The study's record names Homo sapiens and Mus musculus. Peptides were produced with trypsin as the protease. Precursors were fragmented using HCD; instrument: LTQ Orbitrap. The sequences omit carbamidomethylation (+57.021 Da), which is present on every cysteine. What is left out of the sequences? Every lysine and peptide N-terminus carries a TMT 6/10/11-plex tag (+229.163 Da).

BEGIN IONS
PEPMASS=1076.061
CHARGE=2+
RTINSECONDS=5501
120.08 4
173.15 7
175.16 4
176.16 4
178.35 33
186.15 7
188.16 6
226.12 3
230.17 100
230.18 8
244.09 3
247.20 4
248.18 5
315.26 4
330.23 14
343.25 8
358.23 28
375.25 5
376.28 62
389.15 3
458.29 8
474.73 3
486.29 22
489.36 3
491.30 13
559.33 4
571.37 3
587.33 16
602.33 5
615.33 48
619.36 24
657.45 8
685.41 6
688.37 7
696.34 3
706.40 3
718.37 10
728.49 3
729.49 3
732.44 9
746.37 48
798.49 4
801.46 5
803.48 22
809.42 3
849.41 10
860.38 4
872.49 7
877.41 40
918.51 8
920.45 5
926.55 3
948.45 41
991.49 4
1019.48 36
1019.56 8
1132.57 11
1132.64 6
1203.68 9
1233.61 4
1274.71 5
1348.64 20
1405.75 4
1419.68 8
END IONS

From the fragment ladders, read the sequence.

Given a precursor m/z of 1076.061 and a charge of 2+, the neutral mass equals 2150.107 Da.

y fragments, read from the C-terminus, starting with one water and one proton (19.018):
y1 376.28: +357.26 = K(+229.16)
y2 491.30: +115.02 = D
y3 619.36: +128.06 = Q
y4 732.44: +113.08 = L/I
y5 803.48: +71.04 = A
y6 918.51: +115.03 = D
y7 1019.56: +101.05 = T
y8 1132.64: +113.08 = L/I
y9 1203.68: +71.04 = A
y10 1274.71: +71.03 = A
y11 1405.75: +131.04 = M
MH+ exceeds the last y ion by 745.36, corresponding to residues not identified by this step

From the N-terminus, the b series, with one proton (1.007) as its origin:
b1 358.23: +357.22 = Q with the terminal +229.16
b2 486.29: +128.06 = Q
b3 615.33: +129.04 = E
b4 746.37: +131.04 = M
b5 877.41: +131.04 = M
b6 948.45: +71.04 = A
b7 1019.48: +71.03 = A
b8 1132.57: +113.09 = L/I
b9 1233.61: +101.04 = T
b10 1348.64: +115.03 = D
b11 1419.68: +71.04 = A

The peptide in the match is QQEMMAALTDAIQDK, at 2150.112 Da by calculation. The ladders do not distinguish L from I.

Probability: 99%
Identified fragments: y1 (376.28) | y2 (491.30) | y3 (619.36) | y4 (732.44) | y5 (803.48) | y6 (918.51) | y7 (1019.56) | y8 (1132.64) | y9 (1203.68) | y10 (1274.71) | y11 (1405.75) | b1 (358.23) | b2 (486.29) | b3 (615.33) | b4 (746.37) | b5 (877.41) | b6 (948.45) | b7 (1019.48) | b8 (1132.57) | b9 (1233.61) | b10 (1348.64) | b11 (1419.68) | b5-NH3 (860.38) | a1 (330.23) | a2 (458.29) | a3 (587.33) | a4 (718.37) | a5 (849.41) | a6 (920.45) | a7 (991.49) | internal QD (244.09) | internal QEM (389.15) | cleaved tag (230.17)
Likely also present: IVENLQSFNEITAM(+15.99)TGDGVNDAPALK, charge 3, m/z 1074.56; its peaks: y2 (489.36) | b3 (571.37) | y4 (657.45) | b4 (685.41) | y5 (728.49) | b5 (798.49) | b6 (926.55)